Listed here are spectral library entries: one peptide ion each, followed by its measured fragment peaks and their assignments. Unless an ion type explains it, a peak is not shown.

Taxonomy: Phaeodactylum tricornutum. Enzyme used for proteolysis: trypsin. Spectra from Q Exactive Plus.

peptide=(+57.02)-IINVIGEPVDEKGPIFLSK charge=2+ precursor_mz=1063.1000
> 147.113 / 4 y1
> 169.133 / 2 PV-CO internal
> 171.112 / 3 b1
> 186.124 / 8 KG internal
> 197.128 / 2 PV internal
> 214.118 / 9 NV internal
> 216.134 / 2 y2-H2O
> 228.134 / 4 IN internal
> 234.145 / 10 y2
> 256.202 / 63 a2
> 284.197 / 38 b2
> 300.153 / 3 IGE internal
> 312.155 / 3 PVD internal
> 327.203 / 8 INV internal
> 347.229 / 6 y3
> 384.223 / 3 NVIG internal
> 398.240 / 100 b3
> 415.234 / 2 GPIF internal
> 441.196 / 4 EPVD internal
> 469.314 / 9 a4
> 494.298 / 7 y4
> 497.308 / 55 b4
> 569.293 / 6 PVDEK internal
> 610.394 / 5 b5
> 626.312 / 3 PVDEKG internal
> 665.375 / 2 y12++
> 667.415 / 3 b6
> 704.436 / 7 y6
> 761.455 / 19 y7
> 889.548 / 7 y8
> 1000.581 / 2 y9-H2O
> 1018.595 / 11 y9
> 1019.598 / 12 y9 isotope
> 1133.630 / 4 y10
> 1134.626 / 5 y10 isotope
> 1311.734 / 2 y12-H2O
> 1329.743 / 26 y12
> 1441.770 / 3 y13-NH3
> 1497.797 / 2 y14-H2O
> 1515.805 / 16 y14
> 1628.902 / 8 y15
> 1824.990 / 2 y17-NH3
> 1825.999 / 2 y17-NH3 isotope
Estimated confidence: good